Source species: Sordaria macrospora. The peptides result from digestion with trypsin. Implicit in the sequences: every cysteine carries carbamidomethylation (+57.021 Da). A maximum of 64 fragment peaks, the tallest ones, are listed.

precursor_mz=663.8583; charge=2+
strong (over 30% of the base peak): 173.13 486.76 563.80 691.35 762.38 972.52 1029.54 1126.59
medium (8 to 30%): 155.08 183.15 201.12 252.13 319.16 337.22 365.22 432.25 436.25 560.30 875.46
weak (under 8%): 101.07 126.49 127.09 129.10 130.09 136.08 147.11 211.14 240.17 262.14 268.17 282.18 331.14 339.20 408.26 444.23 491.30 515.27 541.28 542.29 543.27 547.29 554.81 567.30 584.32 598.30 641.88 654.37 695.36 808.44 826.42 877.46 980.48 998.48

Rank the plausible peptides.
SIPGPLAMQIGDK [0.99]

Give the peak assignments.
Imm-Q 101.07 | int PG-CO 127.09 | y1-H2O 129.10 | y1-NH3 130.09 | y1 147.11 | int PG 155.08 | a2 173.13 | int IP-CO 183.15 | b2 201.12 | int IP 211.14 | int PGP 252.13 | y2 262.14 | int IPG 268.17 | int PLA 282.18 | y3 319.16 | int AMQ 331.14 | int GPLA 339.20 | int IPGP 365.22 | y4 432.25 | int PGPLA 436.25 | int LAMQ 444.23 | y9(2+) 486.76 | y10(2+) 515.27 | int PLAMQ 541.28 | y5-H2O 542.29 | y5-NH3 543.27 | y5 560.30 | y11(2+) 563.80 | int PGPLAM 567.30 | int PLAMQI 654.37 | y6 691.35 | y7 762.38 | y8 875.46 | b9-H2O 877.46 | y9 972.52 | y10 1029.54 | y11 1126.59